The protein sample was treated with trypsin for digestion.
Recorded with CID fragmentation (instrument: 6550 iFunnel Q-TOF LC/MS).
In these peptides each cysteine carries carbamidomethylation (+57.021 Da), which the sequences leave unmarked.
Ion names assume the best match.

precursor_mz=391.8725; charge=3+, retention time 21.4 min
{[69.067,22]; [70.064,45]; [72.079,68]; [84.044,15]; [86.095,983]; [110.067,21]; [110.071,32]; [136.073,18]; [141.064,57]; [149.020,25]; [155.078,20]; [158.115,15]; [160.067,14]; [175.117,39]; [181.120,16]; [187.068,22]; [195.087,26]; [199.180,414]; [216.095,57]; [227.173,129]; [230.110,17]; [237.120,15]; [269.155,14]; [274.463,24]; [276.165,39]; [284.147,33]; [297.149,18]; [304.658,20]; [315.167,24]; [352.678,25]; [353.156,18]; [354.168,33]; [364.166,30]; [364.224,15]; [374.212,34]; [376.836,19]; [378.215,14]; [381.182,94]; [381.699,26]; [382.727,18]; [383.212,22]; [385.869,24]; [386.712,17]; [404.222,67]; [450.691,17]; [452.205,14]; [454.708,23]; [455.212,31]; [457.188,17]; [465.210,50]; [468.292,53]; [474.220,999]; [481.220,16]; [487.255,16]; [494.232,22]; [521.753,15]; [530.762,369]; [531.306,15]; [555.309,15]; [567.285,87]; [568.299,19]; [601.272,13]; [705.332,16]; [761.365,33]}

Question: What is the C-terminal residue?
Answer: R, arginine.

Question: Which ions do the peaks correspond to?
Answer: 175.117 y1, 404.222 y4, 567.285 y5, 284.147 y5++, 352.678 y6++, 761.365 y7, 381.182 y7++, 474.220 y9++, 530.762 y10++, 227.173 b2, 465.210 y9-H2O++, 521.753 y10-H2O++, 199.180 a2, 385.869 p-H2O+++, 195.087 GH internal, 230.110 GTA internal, 84.044 imm. E-H2O, 86.095 imm. L/I, 110.071 imm. H, 136.073 imm. Y

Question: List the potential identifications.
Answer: ILGEGHYGTAR
Chance of being right: 99%

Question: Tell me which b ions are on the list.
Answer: b2.

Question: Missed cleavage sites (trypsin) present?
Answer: There are none.